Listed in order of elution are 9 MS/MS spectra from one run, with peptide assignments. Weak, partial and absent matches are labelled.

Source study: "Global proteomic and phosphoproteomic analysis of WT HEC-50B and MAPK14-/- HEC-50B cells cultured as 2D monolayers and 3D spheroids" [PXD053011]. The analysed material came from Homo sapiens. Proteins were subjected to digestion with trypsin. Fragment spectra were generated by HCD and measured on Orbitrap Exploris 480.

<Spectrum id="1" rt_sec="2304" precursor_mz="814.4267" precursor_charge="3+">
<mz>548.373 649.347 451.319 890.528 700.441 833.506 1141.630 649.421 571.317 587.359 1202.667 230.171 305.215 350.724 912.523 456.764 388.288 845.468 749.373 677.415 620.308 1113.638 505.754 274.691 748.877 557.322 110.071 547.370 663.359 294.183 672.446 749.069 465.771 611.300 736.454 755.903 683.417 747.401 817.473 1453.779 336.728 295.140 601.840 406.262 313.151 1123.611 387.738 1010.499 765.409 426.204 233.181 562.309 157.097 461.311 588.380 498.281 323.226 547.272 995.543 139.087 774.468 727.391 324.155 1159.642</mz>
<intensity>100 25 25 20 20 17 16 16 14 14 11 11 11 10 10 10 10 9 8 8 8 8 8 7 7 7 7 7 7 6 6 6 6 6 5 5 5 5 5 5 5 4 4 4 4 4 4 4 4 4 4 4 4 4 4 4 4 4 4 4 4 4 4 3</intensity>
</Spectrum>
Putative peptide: (tmtpro)-RGS(ph)LPDTQPSQGPSTPK(tmtpro) 99%
Mass error: -1.1 ppm
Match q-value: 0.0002
Precursor neutral mass: 2440.258 Da
Peaks accounted for: {"274.691": "y2++", "294.183": "b3-H3PO4++", "295.140": "int. QPS-H2O", "305.215": "tag ion", "313.151": "int. QPS", "350.724": "b4-H3PO4++", "451.319": "y1", "456.764": "b6-H3PO4++", "461.311": "b1", "505.754": "b6++", "547.272": "b7-H2O++", "548.373": "y2", "571.317": "b8-H3PO4++", "587.359": "b3-H3PO4", "601.840": "y9++", "611.300": "b8-H2O++", "620.308": "b8++", "649.421": "y3", "663.359": "b10-H3PO4++", "700.441": "b4-H3PO4", "727.391": "b11-H3PO4++", "736.454": "y4", "755.903": "b12-H3PO4++", "833.506": "y5", "890.528": "y6", "912.523": "b6-H3PO4", "1010.499": "b6", "1141.630": "b8-H3PO4", "1202.667": "y9", "1453.779": "b11-H3PO4"}

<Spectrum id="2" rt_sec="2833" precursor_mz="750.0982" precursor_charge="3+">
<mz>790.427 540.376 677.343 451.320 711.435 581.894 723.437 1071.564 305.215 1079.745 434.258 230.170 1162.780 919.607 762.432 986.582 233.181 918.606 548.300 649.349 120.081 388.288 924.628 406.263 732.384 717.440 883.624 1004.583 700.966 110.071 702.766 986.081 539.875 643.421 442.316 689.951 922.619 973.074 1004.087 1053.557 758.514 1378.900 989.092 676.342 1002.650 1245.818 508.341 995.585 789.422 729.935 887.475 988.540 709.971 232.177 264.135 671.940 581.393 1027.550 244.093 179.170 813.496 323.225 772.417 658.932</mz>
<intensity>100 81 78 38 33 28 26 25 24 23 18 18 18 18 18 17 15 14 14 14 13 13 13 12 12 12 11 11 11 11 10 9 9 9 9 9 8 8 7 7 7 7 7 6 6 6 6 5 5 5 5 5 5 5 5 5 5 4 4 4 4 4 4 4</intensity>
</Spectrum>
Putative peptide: (tmtpro)-ENELPTT(ph)PVK(tmtpro)K(tmtpro) 99%
Mass error: +1.3 ppm
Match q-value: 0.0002
Precursor neutral mass: 2247.273 Da
Peaks accounted for: {"244.093": "int. NE", "305.215": "tag ion", "406.263": "a1", "434.258": "b1", "442.316": "y2++", "451.320": "y1", "540.376": "y4++", "548.300": "b2", "581.894": "y5-H3PO4++", "649.349": "a3", "677.343": "b3", "717.440": "precursor-H3PO4+++", "729.935": "y7++", "762.432": "a4", "772.417": "b4-H2O", "790.427": "b4", "883.624": "y2", "887.475": "b5", "1071.564": "b7-H3PO4", "1079.745": "y4", "1162.780": "y5-H3PO4"}

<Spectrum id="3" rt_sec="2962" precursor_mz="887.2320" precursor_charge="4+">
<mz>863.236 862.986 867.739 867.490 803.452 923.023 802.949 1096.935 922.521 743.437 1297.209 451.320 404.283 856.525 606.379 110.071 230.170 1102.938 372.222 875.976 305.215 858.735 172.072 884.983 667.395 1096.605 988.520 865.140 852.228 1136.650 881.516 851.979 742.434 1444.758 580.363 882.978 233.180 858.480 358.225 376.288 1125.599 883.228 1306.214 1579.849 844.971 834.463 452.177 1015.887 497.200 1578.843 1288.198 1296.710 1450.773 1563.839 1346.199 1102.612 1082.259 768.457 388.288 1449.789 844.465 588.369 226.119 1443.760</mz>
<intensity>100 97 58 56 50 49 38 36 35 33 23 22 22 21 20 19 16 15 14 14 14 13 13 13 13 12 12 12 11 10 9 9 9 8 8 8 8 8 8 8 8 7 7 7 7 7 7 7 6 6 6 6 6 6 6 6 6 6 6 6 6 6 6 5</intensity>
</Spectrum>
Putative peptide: (tmtpro)-VTTHIPQTPVRPET(ph)PNRTPSATLSEK(tmtpro) 85%
Mass error: +2.5 ppm
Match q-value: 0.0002
Precursor neutral mass: 3544.899 Da
Peaks accounted for: {"110.071": "Imm-H", "305.215": "tag ion", "372.222": "b4++", "376.288": "a1", "404.283": "b1", "451.320": "y1", "580.363": "y2", "588.369": "b3-H2O", "606.379": "b3", "667.395": "y3", "743.437": "b4", "802.949": "y12++", "803.452": "y12++ 13C", "844.465": "y13-H3PO4++", "844.971": "y13-H3PO4++ 13C", "856.525": "b5", "882.978": "precursor-NH3++++", "883.228": "precursor-NH3++++ 13C", "922.521": "b14-H3PO4++", "923.023": "b14-H3PO4++ 13C", "1136.650": "y8", "1296.710": "y21-H3PO4++"}

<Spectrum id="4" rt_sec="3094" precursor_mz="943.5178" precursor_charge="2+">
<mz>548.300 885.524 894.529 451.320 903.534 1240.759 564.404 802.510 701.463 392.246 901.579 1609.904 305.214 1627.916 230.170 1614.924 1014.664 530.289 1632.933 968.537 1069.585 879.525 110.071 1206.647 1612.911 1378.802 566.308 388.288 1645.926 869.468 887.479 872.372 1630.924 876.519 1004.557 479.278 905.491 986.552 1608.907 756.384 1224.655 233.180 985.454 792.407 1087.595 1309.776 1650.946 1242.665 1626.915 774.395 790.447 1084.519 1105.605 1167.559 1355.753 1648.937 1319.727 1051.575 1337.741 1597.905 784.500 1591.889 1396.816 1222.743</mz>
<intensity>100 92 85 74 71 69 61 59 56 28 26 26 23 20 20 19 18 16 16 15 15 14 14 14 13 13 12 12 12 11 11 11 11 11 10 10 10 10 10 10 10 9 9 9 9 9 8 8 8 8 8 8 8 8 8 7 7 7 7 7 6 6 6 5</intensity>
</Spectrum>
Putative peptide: (tmtpro)-SSS(ph)PELVTHLK(tmtpro) 99%
Mass error: +0.2 ppm
Precursor neutral mass: 1885.021 Da
Peaks accounted for: {"110.071": "Imm-H", "305.214": "tag ion", "392.246": "b1", "451.320": "y1", "479.278": "b2", "548.300": "b3-H3PO4", "564.404": "y2", "701.463": "y3", "774.395": "b5-H3PO4", "784.500": "y4-H2O", "802.510": "y4", "872.372": "b5", "887.479": "b6-H3PO4", "894.529": "precursor-H3PO4++", "901.579": "y5", "985.454": "b6", "986.552": "b7-H3PO4", "1014.664": "y6", "1084.519": "b7", "1087.595": "b8-H3PO4", "1167.559": "b8-H2O", "1222.743": "y8-H2O", "1224.655": "b9-H3PO4", "1240.759": "y8", "1309.776": "y9-H3PO4", "1337.741": "b10-H3PO4", "1396.816": "y10-H3PO4"}

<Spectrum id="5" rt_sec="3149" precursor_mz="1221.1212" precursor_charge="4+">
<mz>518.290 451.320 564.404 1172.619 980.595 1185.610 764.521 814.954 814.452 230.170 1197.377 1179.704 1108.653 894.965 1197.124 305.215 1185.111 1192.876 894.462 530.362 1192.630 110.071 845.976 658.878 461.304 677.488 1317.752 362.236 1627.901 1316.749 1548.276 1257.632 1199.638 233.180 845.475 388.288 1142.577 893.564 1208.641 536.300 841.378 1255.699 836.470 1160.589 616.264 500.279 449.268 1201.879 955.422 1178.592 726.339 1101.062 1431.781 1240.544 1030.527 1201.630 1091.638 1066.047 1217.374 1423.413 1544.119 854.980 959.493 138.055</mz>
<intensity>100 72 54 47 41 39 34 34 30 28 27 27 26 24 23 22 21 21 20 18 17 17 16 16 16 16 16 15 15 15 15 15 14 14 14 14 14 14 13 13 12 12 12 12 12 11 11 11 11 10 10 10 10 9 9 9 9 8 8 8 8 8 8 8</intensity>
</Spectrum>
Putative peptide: (tmtpro)-GSS(ph)PQNTTTPK(tmtpro)PSVEGQQPAAAAAC(cam)EPVDHAQSESILK(tmtpro) 98%
Mass error: +1.7 ppm
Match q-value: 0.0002
Precursor neutral mass: 4880.456 Da
Peaks accounted for: {"110.071": "Imm-H", "305.215": "tag ion", "362.236": "b1", "449.268": "b2", "451.320": "y1", "518.290": "b3-H3PO4", "530.362": "int. PK(tmtpro)", "564.404": "y2", "616.264": "b3", "658.878": "y9++", "677.488": "y3", "764.521": "y4", "814.452": "y12++", "814.954": "y12++ 13C", "841.378": "b5", "845.475": "b11-H3PO4++", "845.976": "b11-H3PO4++ 13C", "893.564": "y5", "894.462": "b11++", "894.965": "b11++ 13C", "955.422": "b6", "980.595": "y6", "1101.062": "y18++", "1108.653": "y7", "1160.589": "b9-H3PO4", "1185.111": "y20++", "1185.610": "y20++ 13C", "1208.641": "y29+++", "1240.544": "b9-H2O", "1257.632": "b10-H3PO4", "1316.749": "y9", "1317.752": "y9 13C", "1431.781": "y10", "1627.901": "y12"}

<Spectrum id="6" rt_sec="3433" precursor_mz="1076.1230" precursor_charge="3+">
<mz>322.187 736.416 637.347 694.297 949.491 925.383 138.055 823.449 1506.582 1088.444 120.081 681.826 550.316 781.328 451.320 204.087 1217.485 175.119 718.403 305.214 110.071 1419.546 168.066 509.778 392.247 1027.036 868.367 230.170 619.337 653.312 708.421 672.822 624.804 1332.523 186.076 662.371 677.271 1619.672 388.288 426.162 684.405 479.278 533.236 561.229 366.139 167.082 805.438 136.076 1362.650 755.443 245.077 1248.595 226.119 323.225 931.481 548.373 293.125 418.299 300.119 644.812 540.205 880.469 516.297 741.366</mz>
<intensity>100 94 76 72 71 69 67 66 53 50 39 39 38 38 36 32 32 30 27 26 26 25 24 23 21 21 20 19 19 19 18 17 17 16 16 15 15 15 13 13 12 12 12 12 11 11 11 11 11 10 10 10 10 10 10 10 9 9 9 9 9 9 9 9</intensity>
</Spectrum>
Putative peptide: (tmtpro)-SSASVSGS(ph)PSDGGFISSDEYGSSPC(cam)DFR 98%
Mass error: +2.0 ppm
Precursor neutral mass: 3225.347 Da
Peaks accounted for: {"120.081": "Imm-F", "136.076": "Imm-Y", "175.119": "y1", "245.077": "int. DE", "300.119": "int. PSD", "305.214": "tag ion", "322.187": "y2", "392.247": "b1", "479.278": "b2", "550.316": "b3", "561.229": "int. PSDGGF", "619.337": "b4-H2O", "637.347": "b4", "677.271": "y5-NH3", "694.297": "y5", "708.421": "a5", "718.403": "b5-H2O", "736.416": "b5", "781.328": "y6", "805.438": "b6-H2O", "823.449": "b6", "868.367": "y7", "880.469": "b7", "925.383": "y8", "949.491": "b8-H3PO4", "1088.444": "y9", "1217.485": "y10", "1248.595": "b11-H3PO4", "1332.523": "y11", "1362.650": "b13-H3PO4", "1419.546": "y12", "1506.582": "y13", "1619.672": "y14"}

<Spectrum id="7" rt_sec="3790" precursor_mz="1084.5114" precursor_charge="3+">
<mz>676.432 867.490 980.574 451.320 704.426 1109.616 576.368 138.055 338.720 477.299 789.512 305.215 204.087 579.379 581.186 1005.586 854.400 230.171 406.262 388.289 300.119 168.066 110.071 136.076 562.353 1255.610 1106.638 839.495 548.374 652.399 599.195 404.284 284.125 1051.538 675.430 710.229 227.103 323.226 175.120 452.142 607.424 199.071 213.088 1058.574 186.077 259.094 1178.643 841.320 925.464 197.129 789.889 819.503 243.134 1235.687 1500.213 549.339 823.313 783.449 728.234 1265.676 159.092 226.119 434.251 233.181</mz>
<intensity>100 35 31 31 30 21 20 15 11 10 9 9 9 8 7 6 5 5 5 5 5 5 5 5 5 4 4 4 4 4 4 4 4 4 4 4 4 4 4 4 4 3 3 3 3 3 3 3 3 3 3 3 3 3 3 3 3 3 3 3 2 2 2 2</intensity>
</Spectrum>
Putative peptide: (tmtpro)-TAVQYIES(ph)SDS(ph)EEIETSELPQK(tmtpro) 50%; else (tmtpro)-TAVQYIESS(ph)DS(ph)EEIETSELPQK(tmtpro) 40%; else (tmtpro)-TAVQYIES(ph)S(ph)DSEEIETSELPQK(tmtpro) 10%
The site of the modification is ambiguous.
Precursor neutral mass: 3250.512 Da
Peaks accounted for (top candidate): {"136.076": "Imm-Y", "226.119": "int. PQ", "243.134": "int. IE", "259.094": "int. EE", "305.215": "tag ion", "338.720": "y3++", "406.262": "b1", "451.320": "y1", "477.299": "b2", "548.374": "a3", "562.353": "y2-NH3", "576.368": "b3", "579.379": "y2", "676.432": "y3", "704.426": "b4", "789.512": "y4", "839.495": "a5", "867.490": "b5", "980.574": "b6", "1005.586": "y6", "1106.638": "y7", "1109.616": "b7", "1178.643": "b8-H3PO4", "1235.687": "y8", "1265.676": "b9-H3PO4"}

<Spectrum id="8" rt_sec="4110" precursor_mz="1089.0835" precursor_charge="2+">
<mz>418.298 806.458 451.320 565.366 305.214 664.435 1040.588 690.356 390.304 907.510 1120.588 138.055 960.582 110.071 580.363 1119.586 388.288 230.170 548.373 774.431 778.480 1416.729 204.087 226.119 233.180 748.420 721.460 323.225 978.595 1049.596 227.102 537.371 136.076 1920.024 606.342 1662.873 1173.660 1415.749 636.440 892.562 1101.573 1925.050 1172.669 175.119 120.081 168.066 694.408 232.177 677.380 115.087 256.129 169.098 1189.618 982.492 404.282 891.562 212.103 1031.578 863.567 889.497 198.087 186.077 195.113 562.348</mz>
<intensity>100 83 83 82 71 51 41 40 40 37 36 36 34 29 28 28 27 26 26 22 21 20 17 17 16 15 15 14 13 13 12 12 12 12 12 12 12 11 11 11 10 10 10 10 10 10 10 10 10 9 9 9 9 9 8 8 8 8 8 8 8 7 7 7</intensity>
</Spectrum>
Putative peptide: (tmtpro)-IFVGGLS(ph)PDTPEEK(tmtpro) 90%
Mass error: +9.7 ppm
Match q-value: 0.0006
Precursor neutral mass: 2176.152 Da
Peaks accounted for: {"120.081": "Imm-F", "227.102": "int. PE", "305.214": "tag ion", "390.304": "a1", "418.298": "b1", "451.320": "y1", "537.371": "a2", "562.348": "y2-H2O", "565.366": "b2", "580.363": "y2", "636.440": "a3", "664.435": "b3", "721.460": "b4", "778.480": "b5", "806.458": "y4", "863.567": "a6", "889.497": "y5-H2O", "891.562": "b6", "907.510": "y5", "960.582": "b7-H3PO4", "1101.573": "y7-H2O", "1119.586": "y7", "1120.588": "y7 13C", "1172.669": "b9-H3PO4"}

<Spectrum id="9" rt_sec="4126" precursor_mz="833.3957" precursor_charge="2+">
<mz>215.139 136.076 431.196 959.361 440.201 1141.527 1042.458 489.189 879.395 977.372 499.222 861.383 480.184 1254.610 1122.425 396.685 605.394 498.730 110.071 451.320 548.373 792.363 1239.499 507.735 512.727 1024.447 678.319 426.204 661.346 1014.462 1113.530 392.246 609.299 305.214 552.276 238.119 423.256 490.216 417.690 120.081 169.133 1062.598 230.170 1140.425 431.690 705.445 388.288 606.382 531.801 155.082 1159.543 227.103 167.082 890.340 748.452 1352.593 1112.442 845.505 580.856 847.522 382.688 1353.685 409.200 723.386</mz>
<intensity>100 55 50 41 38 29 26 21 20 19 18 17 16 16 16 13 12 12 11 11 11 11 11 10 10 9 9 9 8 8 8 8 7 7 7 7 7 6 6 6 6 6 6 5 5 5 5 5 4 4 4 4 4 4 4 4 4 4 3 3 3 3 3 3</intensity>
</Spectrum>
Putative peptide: (tmtpro)-SC(cam)GS(ph)NSYVLVPV 99%
Mass error: -2.2 ppm
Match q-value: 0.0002
Precursor neutral mass: 1664.777 Da
Peaks accounted for: {"136.076": "Imm-Y", "215.139": "y2", "305.214": "tag ion", "392.246": "b1", "552.276": "b2", "609.299": "b3", "678.319": "b4-H3PO4", "792.363": "b5-H3PO4", "879.395": "b6-H3PO4", "890.340": "b5", "959.361": "b6-H2O", "977.372": "b6", "1042.458": "b7-H3PO4", "1112.442": "a7", "1122.425": "b7-H2O", "1140.425": "b7", "1141.527": "b8-H3PO4", "1239.499": "b8", "1254.610": "b9-H3PO4", "1352.593": "b9", "1353.685": "b10-H3PO4"}